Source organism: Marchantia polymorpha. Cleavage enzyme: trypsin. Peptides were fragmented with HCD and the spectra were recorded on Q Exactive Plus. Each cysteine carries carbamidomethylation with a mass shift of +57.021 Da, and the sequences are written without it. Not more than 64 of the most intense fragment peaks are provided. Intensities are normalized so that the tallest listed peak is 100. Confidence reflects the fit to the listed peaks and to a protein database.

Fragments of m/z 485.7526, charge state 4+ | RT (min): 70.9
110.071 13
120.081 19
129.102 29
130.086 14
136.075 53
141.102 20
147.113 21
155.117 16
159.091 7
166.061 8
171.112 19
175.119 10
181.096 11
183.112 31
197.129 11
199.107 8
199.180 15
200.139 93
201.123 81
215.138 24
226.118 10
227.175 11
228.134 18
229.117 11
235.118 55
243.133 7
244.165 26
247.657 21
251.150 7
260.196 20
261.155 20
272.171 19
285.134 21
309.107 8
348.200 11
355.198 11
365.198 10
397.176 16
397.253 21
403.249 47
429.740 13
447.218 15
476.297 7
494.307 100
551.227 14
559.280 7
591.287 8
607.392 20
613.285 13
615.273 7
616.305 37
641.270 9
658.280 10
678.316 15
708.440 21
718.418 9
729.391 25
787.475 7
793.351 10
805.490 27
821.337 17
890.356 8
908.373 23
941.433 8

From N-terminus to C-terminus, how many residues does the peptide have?
The peptide has 17 residues.

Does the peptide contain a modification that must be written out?
No, none.

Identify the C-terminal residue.
The residue is lysine (K).

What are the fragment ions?
- y(1) +K, 147.113
- y(2) +L, 260.196
- y(3) +H, 397.253
- y(4) +P, 494.307
- y(4)^2, 247.657
- y(5) +L, 607.392
- y(6) +T, 708.440
- y(7) +P, 805.490
- y(7)^2, 403.249
- b(2) +NL, 228.134
- y(1)-H2O, 129.102
- y(1)-NH3, 130.086
- y(4)-H2O, 476.297
- y(7)-H2O, 787.475
- a(2), 200.139
- int(LPH), 348.200
- H immonium, 110.071
- Y immonium, 136.075

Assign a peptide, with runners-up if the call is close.
NLDDVRDGYSPTLPHLK, 0.99

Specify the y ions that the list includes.
y1, y2, y3, y4, y5, y6 and y7.

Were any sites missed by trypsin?
1: after R6.

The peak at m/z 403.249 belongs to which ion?
The annotation at m/z 403.249 is y(7)^2, which stands for the last 7 residues (PTLPHLK), charge 2+.